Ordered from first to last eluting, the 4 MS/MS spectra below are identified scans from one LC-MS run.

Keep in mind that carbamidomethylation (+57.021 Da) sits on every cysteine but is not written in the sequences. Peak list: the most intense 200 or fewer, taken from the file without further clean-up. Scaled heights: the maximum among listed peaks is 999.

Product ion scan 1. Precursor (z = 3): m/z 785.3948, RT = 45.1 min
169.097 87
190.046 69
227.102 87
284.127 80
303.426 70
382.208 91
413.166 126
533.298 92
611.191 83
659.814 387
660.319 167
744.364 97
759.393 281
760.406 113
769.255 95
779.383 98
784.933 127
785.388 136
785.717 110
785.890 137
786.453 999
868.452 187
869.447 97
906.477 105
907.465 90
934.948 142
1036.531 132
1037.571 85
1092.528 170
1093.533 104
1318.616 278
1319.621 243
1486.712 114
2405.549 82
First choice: ESAAKPAAAAPAPEGEFPETREK, probability 0.90
Calculated mass: 2353.1550 Da
Share of listed intensity explained: 56%
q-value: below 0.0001
Protein's organism: Bacillus atrophaeus
Observed mass: 2353.163 Da
Residues whose order the peaks leave open: E1-A9, P11-A12, P13-E14, G15-E16, P18-E19, T20-K23
Assigned peaks: 533.298 is y4 | 759.393 is y6 | 906.477 is y7 | 1092.528 is y9 | 1318.616 is y11 | 659.814 is y11++ | 1486.712 is y13 | 779.383 is y14++ | 868.452 is b10 | 1036.531 is b12 | 785.388 is prec+++ | 169.097 is internal PA | 227.102 is internal PE | 382.208 is internal PAAAA | 413.166 is internal PEGE | 660.319 is y11++ isotope | 785.717 is prec+++ isotope | 1093.533 is y9 isotope | 1319.621 is y11 isotope

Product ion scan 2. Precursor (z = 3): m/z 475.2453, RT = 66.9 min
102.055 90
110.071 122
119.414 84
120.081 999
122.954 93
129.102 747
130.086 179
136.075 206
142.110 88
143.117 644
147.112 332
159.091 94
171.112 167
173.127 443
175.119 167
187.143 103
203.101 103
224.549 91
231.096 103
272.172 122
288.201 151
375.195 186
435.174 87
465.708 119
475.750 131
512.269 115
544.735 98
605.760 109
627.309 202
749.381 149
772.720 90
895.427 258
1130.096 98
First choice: AVTEKDFNSWVK, probability 0.90
Calculated mass: 1422.7143 Da
Share of listed intensity explained: 60%
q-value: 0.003
Protein's organism: Bacillus atrophaeus
Observed mass: 1422.714 Da
Residues whose order the peaks leave open: A1-V2, T3-E4, D6-V11
Assigned peaks: 147.112 is y1 | 895.427 is y7 | 512.269 is y8++ | 627.309 is y10++ | 171.112 is b2 | 129.102 is y1-H2O | 130.086 is y1-NH3 | 143.117 is a2 | 203.101 is internal TE-CO | 231.096 is internal TE | 102.055 is immonium E | 120.081 is immonium F | 159.091 is immonium W

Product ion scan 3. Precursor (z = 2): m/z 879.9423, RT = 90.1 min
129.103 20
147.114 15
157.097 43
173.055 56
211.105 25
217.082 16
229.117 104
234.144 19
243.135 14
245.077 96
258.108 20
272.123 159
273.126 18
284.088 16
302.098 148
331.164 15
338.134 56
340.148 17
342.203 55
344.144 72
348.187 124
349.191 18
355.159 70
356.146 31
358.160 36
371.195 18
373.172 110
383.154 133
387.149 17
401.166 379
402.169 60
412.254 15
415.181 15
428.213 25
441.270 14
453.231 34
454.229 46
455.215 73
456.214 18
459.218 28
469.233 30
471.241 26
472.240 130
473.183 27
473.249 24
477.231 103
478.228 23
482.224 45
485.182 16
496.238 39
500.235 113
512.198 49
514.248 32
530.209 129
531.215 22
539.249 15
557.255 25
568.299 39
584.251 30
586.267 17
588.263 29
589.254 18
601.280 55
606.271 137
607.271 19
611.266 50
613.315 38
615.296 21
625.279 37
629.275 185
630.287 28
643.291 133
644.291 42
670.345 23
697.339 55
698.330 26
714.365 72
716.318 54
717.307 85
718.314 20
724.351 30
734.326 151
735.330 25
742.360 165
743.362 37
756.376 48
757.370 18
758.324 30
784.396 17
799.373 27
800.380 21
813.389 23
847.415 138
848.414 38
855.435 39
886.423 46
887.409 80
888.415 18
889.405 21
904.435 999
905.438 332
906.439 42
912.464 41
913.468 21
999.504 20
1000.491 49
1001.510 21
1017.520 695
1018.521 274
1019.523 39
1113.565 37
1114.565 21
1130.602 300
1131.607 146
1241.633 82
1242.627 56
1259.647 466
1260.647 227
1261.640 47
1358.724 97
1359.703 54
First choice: VGDEVEIIGLQEENSK, probability 0.99
Calculated mass: 1757.8683 Da
Share of listed intensity explained: 83%
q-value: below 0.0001
Protein's organism: Bacillus atrophaeus
Observed mass: 1757.870 Da
Residues whose order the peaks leave open: V1-G2
Assigned peaks: 147.114 is y1 | 234.144 is y2 | 348.187 is y3 | 477.231 is y4 | 606.271 is y5 | 734.326 is y6 | 847.415 is y7 | 904.435 is y8 | 1017.520 is y9 | 1130.602 is y10 | 1259.647 is y11 | 1358.724 is y12 | 157.097 is b2 | 272.123 is b3 | 401.166 is b4 | 500.235 is b5 | 629.275 is b6 | 742.360 is b7 | 855.435 is b8 | 912.464 is b9 | 331.164 is y3-NH3 | 459.218 is y4-H2O | 588.263 is y5-H2O | 716.318 is y6-H2O | 717.307 is y6-NH3 | 886.423 is y8-H2O | 887.409 is y8-NH3 | 999.504 is y9-H2O | 1000.491 is y9-NH3 | 1113.565 is y10-NH3 | 1241.633 is y11-H2O | 383.154 is b4-H2O | 482.224 is b5-H2O | 611.266 is b6-H2O | 724.351 is b7-H2O | 129.103 is a2 | 373.172 is a4 | 472.240 is a5 | 601.280 is a6 | 714.365 is a7 | 173.055 is internal GD | 211.105 is internal EV-H2O | 217.082 is internal DE-CO | 229.117 is internal EV | 243.135 is internal EI | 245.077 is internal DE | 258.108 is internal QE | 284.088 is internal GDE-H2O | 302.098 is internal GDE | 340.148 is internal EVE-H2O | 342.203 is internal VEI | 344.144 is internal DEV | 358.160 is internal EVE | 371.195 is internal LQE | 387.149 is internal QEE | 412.254 is internal IGLQ | 428.213 is internal GLQE | 471.241 is internal EVEI | 273.126 is b3 isotope | 349.191 is y3 isotope | 402.169 is b4 isotope | 607.271 is y5 isotope | 718.314 is y6-NH3 isotope | 735.330 is y6 isotope | 743.362 is b7 isotope | 848.414 is y7 isotope | 888.415 is y8-NH3 isotope | 905.438 is y8 isotope | 906.439 is y8 2nd isotope | 913.468 is b9 isotope | 1018.521 is y9 isotope | 1019.523 is y9 2nd isotope | 1114.565 is y10-NH3 isotope | 1131.607 is y10 isotope | 1242.627 is y11-H2O isotope | 1260.647 is y11 isotope | 1261.640 is y11 2nd isotope

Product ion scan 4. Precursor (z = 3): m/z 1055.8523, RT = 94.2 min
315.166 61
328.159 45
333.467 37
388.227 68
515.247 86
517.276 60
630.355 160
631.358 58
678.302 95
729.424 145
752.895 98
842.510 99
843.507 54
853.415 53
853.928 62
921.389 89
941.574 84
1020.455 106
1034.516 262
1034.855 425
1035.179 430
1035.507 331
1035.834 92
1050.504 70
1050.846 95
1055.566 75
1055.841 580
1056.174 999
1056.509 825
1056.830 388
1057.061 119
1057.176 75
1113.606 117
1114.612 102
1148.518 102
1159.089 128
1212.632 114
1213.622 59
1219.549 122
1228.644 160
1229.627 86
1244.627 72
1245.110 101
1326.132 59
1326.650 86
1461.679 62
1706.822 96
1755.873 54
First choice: KADEAYGDAVQAQISDM(ox)KDGDVLVLENVR, probability 0.99
Calculated mass: 3164.5296 Da
Share of listed intensity explained: 66%
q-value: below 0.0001
Protein's organism: Bacillus atrophaeus
Observed mass: 3164.535 Da
Residues whose order the peaks leave open: K1-D3, E4-A5, G7-A9, Q13-I14, S15-K18, G20-D21, N27-R29
Assigned peaks: 388.227 is y3 | 517.276 is y4 | 630.355 is y5 | 729.424 is y6 | 842.510 is y7 | 941.574 is y8 | 1113.606 is y10 | 1228.644 is y11 | 853.415 is y15++ | 1244.627 is y23++ | 1326.132 is y24++ | 315.166 is b3 | 515.247 is b5 | 678.302 is b6 | 921.389 is b9 | 1020.455 is b10 | 1148.518 is b11 | 1219.549 is b12 | 1034.516 is prec-CH4SO+++ | 1055.841 is prec+++ | 328.159 is internal QAQ | 631.358 is y5 isotope | 843.507 is y7 isotope | 1034.855 is prec-CH4SO+++ isotope | 1056.174 is prec+++ isotope | 1056.509 is prec+++ 2nd isotope | 1114.612 is y10 isotope

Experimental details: This sample is of Bacillus atrophaeus ATCC 9372 origin. Peptides were produced with trypsin as the protease. The instrument used was Q Exactive HF.